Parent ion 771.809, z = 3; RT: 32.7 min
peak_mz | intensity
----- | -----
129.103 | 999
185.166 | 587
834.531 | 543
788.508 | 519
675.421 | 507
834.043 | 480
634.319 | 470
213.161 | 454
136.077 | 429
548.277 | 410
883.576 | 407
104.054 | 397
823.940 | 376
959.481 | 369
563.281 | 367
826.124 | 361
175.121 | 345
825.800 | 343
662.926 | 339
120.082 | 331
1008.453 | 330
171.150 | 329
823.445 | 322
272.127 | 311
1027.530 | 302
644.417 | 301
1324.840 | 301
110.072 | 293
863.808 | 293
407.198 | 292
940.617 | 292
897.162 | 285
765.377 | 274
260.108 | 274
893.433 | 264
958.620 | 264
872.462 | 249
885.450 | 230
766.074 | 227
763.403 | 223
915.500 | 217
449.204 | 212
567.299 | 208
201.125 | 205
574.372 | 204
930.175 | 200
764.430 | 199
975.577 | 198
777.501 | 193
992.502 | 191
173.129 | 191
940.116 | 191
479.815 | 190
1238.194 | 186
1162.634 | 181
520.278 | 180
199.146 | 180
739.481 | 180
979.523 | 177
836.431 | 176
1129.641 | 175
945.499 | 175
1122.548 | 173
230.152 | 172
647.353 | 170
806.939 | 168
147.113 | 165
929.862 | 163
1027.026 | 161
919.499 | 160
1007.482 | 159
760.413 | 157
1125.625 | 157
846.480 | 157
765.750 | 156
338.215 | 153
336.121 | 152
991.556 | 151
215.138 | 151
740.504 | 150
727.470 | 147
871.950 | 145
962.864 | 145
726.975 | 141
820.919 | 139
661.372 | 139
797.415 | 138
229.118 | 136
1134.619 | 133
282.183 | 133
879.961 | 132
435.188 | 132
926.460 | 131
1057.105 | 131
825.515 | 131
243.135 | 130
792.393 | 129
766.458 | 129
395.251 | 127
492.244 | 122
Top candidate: VGDYLVLTKPLGVGIITTGIKR
Chance of being right: 99%
PTMs: none
Calculated monoisotopic mass: 2312.3832 Da
Share of listed intensity explained: 33%
Bonds covered: 12 of 21
Organism: Acididesulfobacillus acetoxydans
Neutral mass: 2312.405 Da
Order not fixed by the main ion series: V1-D3, P10-V13, G14-I15, T18-K21
Peak identities: 175.121 is y1 | 574.372 is y5 | 675.421 is y6 | 338.215 is y6++ | 788.508 is y7 | 958.620 is y9 | 479.815 is y9++ | 1324.840 is y13 | 662.926 is y13++ | 726.975 is y14++ | 777.501 is y15++ | 834.043 is y16++ | 883.576 is y17++ | 940.116 is y18++ | 272.127 is b3 | 435.188 is b4 | 548.277 is b5 | 647.353 is b6 | 129.103 is a2 | 407.198 is a4 | 520.278 is a5 | 336.121 is internal-GDY | 449.204 is internal-GDYL | 136.077 is Imm-Y | 727.470 is y14++ iso1 | 940.617 is y18++ iso1

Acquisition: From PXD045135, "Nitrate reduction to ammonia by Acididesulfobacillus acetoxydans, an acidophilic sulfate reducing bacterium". The sample comes from Acididesulfobacillus acetoxydans. Conditions of this sample: strain: DSM 29876; material: cells; medium: anoxic basal medium with glycerol and yeast extract; time: mid-exponential phase; treatment: sulfate as electron acceptor (20 mM sulfate). The peptides result from digestion with trypsin. Tandem mass spectra were obtained on Orbitrap Exploris 480 by means of HCD fragmentation.